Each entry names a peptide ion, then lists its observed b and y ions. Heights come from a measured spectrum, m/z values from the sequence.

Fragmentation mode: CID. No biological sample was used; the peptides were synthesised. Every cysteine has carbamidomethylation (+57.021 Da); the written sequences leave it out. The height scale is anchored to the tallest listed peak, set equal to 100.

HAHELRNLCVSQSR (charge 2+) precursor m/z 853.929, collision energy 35
mz 963.468 height 100 id y8+
mz 616.830 height 71 id y10++
mz 1119.569 height 60 id y9+
mz 749.881 height 49 id y12++
mz 1232.653 height 40 id y10+
mz 744.390 height 37 id b6+
mz 477.242 height 34 id y4+
mz 723.357 height 34 id b12++
mz 736.341 height 34 id y6+
mz 1230.616 height 34 id b10+
mz 475.205 height 31 id b4+
mz 588.289 height 29 id b5+
mz 785.399 height 29 id y13++
mz 560.288 height 20 id y9++
mz 576.310 height 20 id y5+
mz 615.812 height 20 id b10++
mz 971.517 height 20 id b8+
mz 766.873 height 17 id b13++
mz 1532.739 height 17 id b13+
mz 566.277 height 14 id b9++
mz 681.351 height 14 id y11++
mz 659.328 height 11 id b11++
mz 262.151 height 9 id y2+
mz 849.425 height 9 id y7+
mz 858.433 height 9 id b7+
mz 1445.707 height 9 id b12+
mz 390.210 height 6 id y3+
mz 486.262 height 6 id b8++
mz 1131.548 height 6 id b9+
mz 1317.648 height 6 id b11+
mz 1361.695 height 6 id y11+
mz 1498.754 height 6 id y12+
mz 346.162 height 3 id b3+

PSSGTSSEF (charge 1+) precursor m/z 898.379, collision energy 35
mz 733.300 height 100 id b8+
mz 714.294 height 37 id y7+
mz 430.193 height 17 id b5+
mz 517.225 height 16 id b6+
mz 801.326 height 13 id y8+
mz 604.257 height 10 id b7+
mz 627.262 height 10 id y6+
mz 570.241 height 5 id y5+
mz 469.193 height 4 id y4+
mz 329.146 height 2 id b4+
mz 382.161 height 2 id y3+

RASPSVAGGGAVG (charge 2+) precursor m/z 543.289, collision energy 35
mz 505.773 height 100 id b12++
mz 456.238 height 25 id b11++
mz 911.469 height 15 id b11+
mz 420.720 height 3 id b10++
mz 488.246 height 3 id y7+
mz 598.331 height 3 id b6+
mz 669.368 height 3 id b7+
mz 175.108 height 2 id y2+
mz 417.209 height 2 id y6+
mz 771.400 height 2 id y10+
mz 840.432 height 1 id b10+

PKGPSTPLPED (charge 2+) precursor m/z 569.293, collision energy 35
mz 778.446 height 100 id b8+
mz 360.140 height 82 id y3+
mz 502.774 height 47 id b10++
mz 912.431 height 11 id y9+
mz 226.155 height 8 id b2+
mz 520.767 height 7 id y10++
mz 467.261 height 6 id b5+
mz 758.357 height 6 id y7+
mz 671.325 height 5 id y6+
mz 438.253 height 4 id b9++
mz 665.362 height 3 id b7+
mz 263.087 height 2 id y2+
mz 380.229 height 2 id b4+
mz 473.224 height 2 id y4+
mz 855.409 height 2 id y8+
mz 1004.541 height 2 id b10+
mz 875.499 height 1 id b9+
mz 1040.526 height 1 id y10+

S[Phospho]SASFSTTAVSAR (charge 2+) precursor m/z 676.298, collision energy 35
mz 792.421 height 100 id y8+
mz 333.188 height 80 id y3+
mz 647.207 height 67 id b6+
mz 1026.521 height 50 id y10+
mz 939.489 height 45 id y9+
mz 432.257 height 42 id y4+
mz 503.294 height 37 id y5+
mz 604.341 height 32 id y6+
mz 705.389 height 31 id y7+
mz 326.075 height 22 id b3+
mz 1019.408 height 16 id b10+
mz 413.107 height 14 id b4+
mz 549.283 height 14 id y11++
mz 560.175 height 10 id b5+
mz 246.156 height 8 id y2+
mz 513.764 height 6 id y10++
mz 255.038 height 5 id b2+
mz 920.340 height 5 id b9+
mz 1177.477 height 5 id b12+
mz 1097.559 height 4 id y11+
mz 592.799 height 2 id y12++
mz 748.255 height 2 id b7+
mz 849.303 height 2 id b8+
mz 1106.440 height 2 id b11+
mz 302.674 height 1 id y6++
mz 353.198 height 1 id y7++
mz 470.248 height 1 id y9++

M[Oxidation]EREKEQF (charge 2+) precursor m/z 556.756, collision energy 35
mz 483.238 height 100 id y7++
mz 474.216 height 59 id b7++
mz 690.324 height 55 id b5+
mz 819.367 height 50 id b6+
mz 433.186 height 41 id b3+
mz 277.085 height 36 id b2+
mz 276.145 height 32 id y4++
mz 418.717 height 23 id y6++
mz 294.145 height 9 id y2+
mz 410.187 height 9 id b6++
mz 562.229 height 9 id b4+
mz 551.282 height 5 id y4+
mz 836.426 height 5 id y6+

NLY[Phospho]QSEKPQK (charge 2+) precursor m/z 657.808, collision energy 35
mz 544.245 height 100 id y8++
mz 1087.482 height 97 id y8+
mz 372.224 height 85 id y3+
mz 844.452 height 73 id y7+
mz 500.319 height 72 id y4+
mz 716.394 height 72 id y6+
mz 600.787 height 41 id y9++
mz 815.297 height 36 id b6+
mz 471.164 height 30 id b3+
mz 599.223 height 28 id b4+
mz 228.134 height 24 id b2+
mz 943.392 height 21 id b7+
mz 1168.503 height 17 id b9+
mz 629.362 height 16 id y5+
mz 686.255 height 9 id b5+
mz 1040.445 height 3 id b8+
mz 275.171 height 2 id y2+
mz 472.200 height 2 id b7++
mz 422.730 height 1 id y7++
mz 584.755 height 1 id b9++

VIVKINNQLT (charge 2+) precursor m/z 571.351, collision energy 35
mz 511.821 height 100 id b9++
mz 455.279 height 38 id b8++
mz 909.552 height 31 id b8+
mz 553.407 height 23 id b5+
mz 929.541 height 20 id y8+
mz 667.450 height 12 id b6+
mz 213.160 height 10 id b2+
mz 475.251 height 8 id y4+
mz 781.493 height 7 id b7+
mz 830.473 height 7 id y7+
mz 312.228 height 6 id b3+
mz 440.323 height 5 id b4+
mz 233.150 height 4 id y2+
mz 589.294 height 4 id y5+
mz 702.378 height 4 id y6+
mz 1022.636 height 4 id b9+
mz 361.208 height 2 id y3+
mz 465.274 height 2 id y8++
mz 521.816 height 2 id y9++

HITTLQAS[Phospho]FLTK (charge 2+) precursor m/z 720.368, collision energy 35
mz 1189.586 height 100 id y10+
mz 251.150 height 97 id b2+
mz 566.330 height 54 id b5+
mz 694.388 height 53 id b6+
mz 675.311 height 43 id y5+
mz 508.313 height 39 id y4+
mz 651.839 height 27 id y11++
mz 1088.539 height 20 id y9+
mz 647.316 height 19 id b11++
mz 361.245 height 18 id y3+
mz 765.425 height 18 id b7+
mz 352.198 height 15 id b3+
mz 987.491 height 14 id y8+
mz 248.160 height 13 id y2+
mz 383.216 height 13 id b7++
mz 1192.576 height 13 id b10+
mz 494.249 height 12 id y8++
mz 373.678 height 11 id y6++
mz 1302.671 height 11 id y11+
mz 466.716 height 10 id b8++
mz 1079.492 height 10 id b9+
mz 540.250 height 9 id b9++
mz 595.297 height 9 id y10++
mz 746.348 height 9 id y6+
mz 347.698 height 7 id b6++
mz 544.773 height 7 id y9++
mz 1293.624 height 7 id b11+
mz 453.246 height 6 id b4+
mz 874.407 height 6 id y7+
mz 932.424 height 6 id b8+

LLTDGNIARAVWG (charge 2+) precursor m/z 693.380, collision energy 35
mz 1124.642 height 100 id b11+
mz 655.864 height 65 id b12++
mz 262.119 height 25 id y2+
mz 513.291 height 16 id b10++
mz 562.825 height 13 id b11++
mz 659.362 height 8 id y6+
mz 1025.574 height 8 id b10+
mz 954.537 height 7 id b9+
mz 580.296 height 5 id y11++
mz 588.325 height 5 id y5+
mz 943.511 height 4 id y9+
mz 1159.585 height 4 id y11+
mz 443.250 height 2 id b4+
mz 727.398 height 2 id b7+
mz 772.446 height 2 id y7+
mz 798.436 height 2 id b8+
mz 1058.538 height 2 id y10+
mz 227.175 height 1 id b2+
mz 361.187 height 1 id y3+
mz 432.224 height 1 id y4+
mz 477.772 height 1 id b9++
mz 614.314 height 1 id b6+

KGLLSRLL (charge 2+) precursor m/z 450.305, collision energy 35
mz 771.509 height 100 id y7+
mz 601.403 height 34 id y5+
mz 488.319 height 30 id y4+
mz 714.487 height 19 id y6+
mz 384.758 height 12 id b7++
mz 412.292 height 9 id b4+
mz 245.186 height 5 id y2+
mz 299.208 height 4 id b3+
mz 328.216 height 4 id b6++
mz 401.287 height 4 id y3+
mz 655.425 height 4 id b6+
mz 768.509 height 4 id b7+
mz 186.124 height 3 id b2+
mz 132.102 height 1 id y1+
mz 357.747 height 1 id y6++

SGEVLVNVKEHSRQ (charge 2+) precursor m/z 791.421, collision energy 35
mz 997.517 height 100 id y8+
mz 718.386 height 99 id b13++
mz 656.311 height 78 id y5+
mz 527.268 height 51 id y4+
mz 1096.586 height 48 id y9+
mz 654.873 height 44 id y11++
mz 784.406 height 42 id y6+
mz 719.394 height 31 id y12++
mz 605.339 height 30 id y10++
mz 883.474 height 25 id y7+
mz 486.256 height 24 id b5+
mz 1055.573 height 21 id b10+
mz 1209.670 height 21 id y10+
mz 373.172 height 19 id b4+
mz 390.210 height 18 id y3+
mz 528.290 height 18 id b10++
mz 548.797 height 18 id y9++
mz 1192.632 height 18 id b11+
mz 585.324 height 14 id b6+
mz 747.905 height 12 id y13++
mz 798.436 height 12 id b8+
mz 699.367 height 11 id b7+
mz 274.103 height 10 id b3+
mz 499.262 height 8 id y8++
mz 926.531 height 5 id b9+
mz 1279.664 height 5 id b12+
mz 303.178 height 4 id y2+
mz 442.241 height 4 id y7++
mz 596.820 height 4 id b11++
mz 640.336 height 3 id b12++
mz 1308.738 height 2 id y11+

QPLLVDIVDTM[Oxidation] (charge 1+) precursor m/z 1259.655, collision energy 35
mz 1094.609 height 100 id b10+
mz 878.535 height 70 id b8+
mz 993.562 height 61 id b9+
mz 779.466 height 53 id b7+
mz 709.307 height 25 id y6+
mz 921.460 height 17 id y8+
mz 551.355 height 16 id b5+
mz 666.382 height 14 id b6+
mz 594.280 height 11 id y5+
mz 808.376 height 11 id y7+
mz 1034.544 height 11 id y9+
mz 481.196 height 6 id y4+
mz 382.128 height 5 id y3+
mz 1131.597 height 5 id y10+
mz 452.287 height 3 id b4+